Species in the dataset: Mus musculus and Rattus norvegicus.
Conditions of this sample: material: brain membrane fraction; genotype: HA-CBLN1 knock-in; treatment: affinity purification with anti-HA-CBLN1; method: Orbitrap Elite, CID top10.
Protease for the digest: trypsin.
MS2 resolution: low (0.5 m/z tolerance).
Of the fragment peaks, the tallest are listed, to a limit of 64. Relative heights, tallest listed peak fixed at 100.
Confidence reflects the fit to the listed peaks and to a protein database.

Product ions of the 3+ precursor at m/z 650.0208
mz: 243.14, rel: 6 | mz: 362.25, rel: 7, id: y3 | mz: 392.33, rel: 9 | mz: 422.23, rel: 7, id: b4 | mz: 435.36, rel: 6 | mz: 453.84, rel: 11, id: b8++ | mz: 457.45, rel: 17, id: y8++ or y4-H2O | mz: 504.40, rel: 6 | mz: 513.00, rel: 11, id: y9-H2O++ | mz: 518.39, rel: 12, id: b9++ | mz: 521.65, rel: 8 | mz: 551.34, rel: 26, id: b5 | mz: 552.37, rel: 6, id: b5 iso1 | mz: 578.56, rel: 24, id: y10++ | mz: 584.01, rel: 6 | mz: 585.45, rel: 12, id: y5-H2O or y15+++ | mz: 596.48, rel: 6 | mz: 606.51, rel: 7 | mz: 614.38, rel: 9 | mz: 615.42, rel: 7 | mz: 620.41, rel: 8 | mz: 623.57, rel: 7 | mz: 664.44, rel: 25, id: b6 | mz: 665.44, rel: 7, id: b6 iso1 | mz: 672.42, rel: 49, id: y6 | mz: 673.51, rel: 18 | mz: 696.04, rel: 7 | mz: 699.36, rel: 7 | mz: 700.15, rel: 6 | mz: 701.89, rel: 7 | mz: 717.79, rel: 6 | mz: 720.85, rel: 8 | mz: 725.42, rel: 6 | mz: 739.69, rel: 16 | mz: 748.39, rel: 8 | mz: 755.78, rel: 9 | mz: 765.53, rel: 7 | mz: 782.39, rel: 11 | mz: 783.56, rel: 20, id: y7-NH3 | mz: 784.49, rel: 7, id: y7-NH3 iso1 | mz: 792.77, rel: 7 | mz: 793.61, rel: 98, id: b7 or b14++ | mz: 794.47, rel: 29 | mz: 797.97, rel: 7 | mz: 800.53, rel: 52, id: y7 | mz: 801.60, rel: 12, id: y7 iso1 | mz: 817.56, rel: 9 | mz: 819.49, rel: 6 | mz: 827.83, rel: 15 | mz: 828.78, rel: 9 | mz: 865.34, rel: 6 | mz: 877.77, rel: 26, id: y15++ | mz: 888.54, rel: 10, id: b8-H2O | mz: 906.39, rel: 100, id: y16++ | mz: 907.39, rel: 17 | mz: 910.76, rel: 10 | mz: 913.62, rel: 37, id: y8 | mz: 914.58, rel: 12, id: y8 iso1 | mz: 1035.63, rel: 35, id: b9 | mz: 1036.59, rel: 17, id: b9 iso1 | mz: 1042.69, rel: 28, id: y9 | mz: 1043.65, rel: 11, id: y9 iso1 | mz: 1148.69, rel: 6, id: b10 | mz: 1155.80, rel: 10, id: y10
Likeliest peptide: HGVQELEIELQS[Dehydrated]QLSKK
Match confidence: 65%
Competing matches: HGVQELEIELQSQLS[Dehydrated]KK (prob. 20%); none of these (prob. 15%)
The peaks do not settle the modification site.
From protein: Keratin, type I cytoskeletal 9 (KRT9, P35527)
Location: 375-391
Taxon: Homo sapiens
Observed mass: 1947.041 Da